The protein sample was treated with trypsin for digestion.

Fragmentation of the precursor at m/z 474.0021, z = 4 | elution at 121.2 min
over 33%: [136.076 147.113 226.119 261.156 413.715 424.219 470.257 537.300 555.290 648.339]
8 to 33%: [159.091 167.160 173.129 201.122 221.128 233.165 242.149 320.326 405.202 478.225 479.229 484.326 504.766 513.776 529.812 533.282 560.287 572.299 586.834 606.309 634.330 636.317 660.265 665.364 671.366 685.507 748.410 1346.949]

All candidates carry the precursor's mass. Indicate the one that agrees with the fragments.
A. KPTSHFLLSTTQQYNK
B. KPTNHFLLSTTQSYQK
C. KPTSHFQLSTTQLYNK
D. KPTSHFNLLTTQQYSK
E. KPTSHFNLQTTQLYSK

Select C (KPTSHFQLSTTQLYNK). How many b and y ions does each candidate match? 4 for A, 2 for B, 8 for C, 1 for D and 1 for E.

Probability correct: 99%
Fragment ions:
m/z 147.113: y1 +K
m/z 261.156: y2 +N
m/z 424.219: y3 +Y
m/z 537.300: y4 +L
m/z 665.364: y5 +Q
m/z 413.715: b7²⁺
m/z 470.257: b8²⁺ +L
m/z 513.776: b9²⁺ +S
m/z 648.339: y5-NH3
m/z 533.282: b5-H2O
m/z 405.202: b7-NH3²⁺
m/z 504.766: b9-H2O²⁺
m/z 555.290: b10-H2O²⁺
m/z 606.309: b11-NH3²⁺
m/z 173.129: internal-LS-CO
m/z 201.122: internal-LS
m/z 242.149: internal-QL
m/z 136.076: immonium Y